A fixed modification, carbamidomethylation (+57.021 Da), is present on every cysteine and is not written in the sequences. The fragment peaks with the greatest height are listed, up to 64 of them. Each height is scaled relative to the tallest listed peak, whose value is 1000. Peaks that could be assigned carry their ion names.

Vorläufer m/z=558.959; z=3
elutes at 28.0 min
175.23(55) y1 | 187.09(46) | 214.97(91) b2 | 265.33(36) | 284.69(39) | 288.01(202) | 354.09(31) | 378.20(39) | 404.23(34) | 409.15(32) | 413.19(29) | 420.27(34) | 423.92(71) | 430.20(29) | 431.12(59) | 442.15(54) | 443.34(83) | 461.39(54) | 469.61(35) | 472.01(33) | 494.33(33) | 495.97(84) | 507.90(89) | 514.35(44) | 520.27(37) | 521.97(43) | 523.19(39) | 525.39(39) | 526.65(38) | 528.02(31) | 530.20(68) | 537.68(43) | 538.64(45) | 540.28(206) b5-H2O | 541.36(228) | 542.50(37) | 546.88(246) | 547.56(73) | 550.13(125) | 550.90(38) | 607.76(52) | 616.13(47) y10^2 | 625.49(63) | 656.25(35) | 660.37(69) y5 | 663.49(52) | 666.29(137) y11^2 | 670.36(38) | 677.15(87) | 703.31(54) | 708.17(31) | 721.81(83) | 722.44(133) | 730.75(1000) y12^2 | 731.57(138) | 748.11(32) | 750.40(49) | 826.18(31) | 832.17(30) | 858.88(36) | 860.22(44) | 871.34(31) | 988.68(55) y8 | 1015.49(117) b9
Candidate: TIETLEKEAINEER - firm, 99%
Molecular formula: C70H119N19O28; Calculated mass: 1673.8472 Da; Bonds covered: 6 of 13; Protein's organism: Trichococcus patagoniensis; Precursor neutral mass: 1673.855 Da

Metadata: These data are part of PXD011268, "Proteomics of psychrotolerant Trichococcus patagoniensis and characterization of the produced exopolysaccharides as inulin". Material from Trichococcus patagoniensis was analysed. Experimental condition: strain: DSM 18806T; material: cells; treatment: growth at 0 °C; extract: French press lysate, in-gel tryptic digest; fraction: gel slice b. Proteolysis: trypsin. Fragmentation by CID; spectra measured on LTQ Orbitrap. The fragment scans are low resolution (about ±0.5 m/z).